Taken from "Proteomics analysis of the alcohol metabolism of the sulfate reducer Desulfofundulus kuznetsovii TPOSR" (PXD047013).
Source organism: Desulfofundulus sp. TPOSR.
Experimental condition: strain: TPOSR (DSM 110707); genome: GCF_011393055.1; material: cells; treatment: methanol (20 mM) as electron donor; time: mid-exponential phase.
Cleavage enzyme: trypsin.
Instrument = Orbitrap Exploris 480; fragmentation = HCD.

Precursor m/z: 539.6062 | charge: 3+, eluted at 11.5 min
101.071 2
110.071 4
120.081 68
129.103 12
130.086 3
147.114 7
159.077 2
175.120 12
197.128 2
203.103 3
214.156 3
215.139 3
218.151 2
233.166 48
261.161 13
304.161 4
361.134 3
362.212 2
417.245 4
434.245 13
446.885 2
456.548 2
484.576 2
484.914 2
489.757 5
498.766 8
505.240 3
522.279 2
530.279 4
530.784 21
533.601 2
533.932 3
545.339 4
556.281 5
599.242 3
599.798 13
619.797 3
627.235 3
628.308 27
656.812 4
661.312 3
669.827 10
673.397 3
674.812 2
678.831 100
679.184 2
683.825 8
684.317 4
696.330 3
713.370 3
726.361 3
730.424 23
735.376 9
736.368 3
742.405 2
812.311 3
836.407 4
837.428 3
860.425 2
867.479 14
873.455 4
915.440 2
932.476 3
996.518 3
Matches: {"FLTGSDEHGQKIER": "very high"}
Mass error: +0.8 ppm | Intensity explained: 76% | Backbone bonds with an ion: 13 of 13 | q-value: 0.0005
Fragment ions: 101.071 imm Q, 110.071 imm H, 120.081 imm F, 159.077 int. TG, 175.120 y1, 197.128 int. LT-H2O, 215.139 int. LT, 233.166 a2, 261.161 b2, 304.161 y2, 361.134 int. TGSD, 362.212 b3, 417.245 y3, 434.245 y7²⁺, 489.757 y8-H2O²⁺, 498.766 y8²⁺, 533.601 p-H2O³⁺, 533.932 p-NH3³⁺, 545.339 y4, 556.281 y9²⁺, 599.798 y10²⁺, 619.797 y11-NH3²⁺, 628.308 y11²⁺, 669.827 y12-H2O²⁺, 673.397 y5, 678.831 y12²⁺, 726.361 y13-H2O²⁺, 730.424 y6, 735.376 y13²⁺, 867.479 y7, 996.518 y8